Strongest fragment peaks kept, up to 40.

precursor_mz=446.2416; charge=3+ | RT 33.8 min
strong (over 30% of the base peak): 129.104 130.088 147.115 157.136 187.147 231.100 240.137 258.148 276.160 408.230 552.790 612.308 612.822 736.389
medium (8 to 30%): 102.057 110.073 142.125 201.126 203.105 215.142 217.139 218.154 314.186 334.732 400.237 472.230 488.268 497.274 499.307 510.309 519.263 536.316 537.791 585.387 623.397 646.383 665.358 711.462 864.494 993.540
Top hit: LTEEKAEFIEK
Confidence in the match: high, 90%
Molecular formula: C60H97N13O21
Theoretical neutral mass: 1335.6922 Da
Precursor mass error: +8.0 ppm
Intensity explained: 49%
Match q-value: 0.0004
Precursor neutral mass: 1335.703 Da
Order taken from the database: L1-T2, K5-A6, F8-I9
Labelled peaks: y1-H2O = 129.10 | y1 = 147.12 | y9-H2O^2 = 552.79 | a2 = 187.15 | y2-H2O = 258.15 | int TE = 231.10 | y2 = 276.16 | y1-NH3 = 130.09 | E immonium = 102.06 | int TE-CO = 203.11 | b2 = 215.14 | y8 = 993.54 | y7 = 864.49 | y8-H2O^2 = 488.27 | y5 = 665.36 | y8^2 = 497.27 | y4 = 536.32

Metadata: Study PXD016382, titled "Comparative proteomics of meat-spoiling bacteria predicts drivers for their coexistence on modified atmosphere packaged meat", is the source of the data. Peptides were produced with trypsin as the protease. The instrument was Q Exactive HF-X, and the fragmentation method was HCD.